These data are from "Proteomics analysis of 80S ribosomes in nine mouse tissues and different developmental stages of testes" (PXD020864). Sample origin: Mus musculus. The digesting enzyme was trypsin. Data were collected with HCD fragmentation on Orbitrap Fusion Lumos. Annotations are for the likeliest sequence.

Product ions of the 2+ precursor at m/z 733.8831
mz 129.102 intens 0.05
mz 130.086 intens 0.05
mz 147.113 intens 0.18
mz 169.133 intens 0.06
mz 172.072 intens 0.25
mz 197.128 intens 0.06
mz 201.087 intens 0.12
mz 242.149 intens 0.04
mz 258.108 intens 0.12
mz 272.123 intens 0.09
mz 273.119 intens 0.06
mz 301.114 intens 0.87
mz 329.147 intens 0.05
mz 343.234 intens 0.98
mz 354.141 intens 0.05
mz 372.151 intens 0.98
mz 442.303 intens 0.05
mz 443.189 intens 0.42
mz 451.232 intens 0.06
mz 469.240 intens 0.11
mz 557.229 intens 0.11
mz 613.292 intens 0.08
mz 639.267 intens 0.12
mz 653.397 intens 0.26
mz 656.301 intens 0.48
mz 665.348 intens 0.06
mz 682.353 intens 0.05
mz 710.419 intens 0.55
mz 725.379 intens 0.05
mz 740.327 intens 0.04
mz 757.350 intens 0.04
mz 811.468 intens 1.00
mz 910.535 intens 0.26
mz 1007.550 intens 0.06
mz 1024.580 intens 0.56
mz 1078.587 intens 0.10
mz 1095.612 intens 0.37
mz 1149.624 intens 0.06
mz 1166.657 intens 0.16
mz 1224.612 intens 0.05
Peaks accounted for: 147.113 = y1 +K, 343.234 = y3 +PV, 442.303 = y4 +V, 653.397 = y7 +PGG, 710.419 = y8 +G, 811.468 = y9 +T, 910.535 = y10 +V, 1024.580 = y11 +N, 1095.612 = y12 +A, 1166.657 = y13 +A, 172.072 = b2 +(+43.01)-GA, 301.114 = b3 +E, 372.151 = b4 +A, 443.189 = b5 +A, 557.229 = b6 +N, 656.301 = b7 +V, 757.350 = b8 +T, 129.102 = y1-H2O, 130.086 = y1-NH3, 1007.550 = y11-NH3, 1078.587 = y12-NH3, 1149.624 = y13-NH3, 354.141 = b4-H2O, 639.267 = b7-NH3, 740.327 = b8-NH3, 273.119 = a3, 169.133 = int VP-CO, 197.128 = int VP, 201.087 = int AE, 272.123 = int AEA
Top candidate: (+43.01)-GAEAANVTGPGGVPVK
P(correct): 0.85
PTMs: carbamylation on the N-terminus
Formula: C62H103N19O22
Calculated mass: 1465.7525 Da
Error: -0.6 ppm
Intensity explained: 93%
Bond coverage: 11 of 15
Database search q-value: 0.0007
Residues the ladder does not order: G1-A2, P10-G12, P14-V15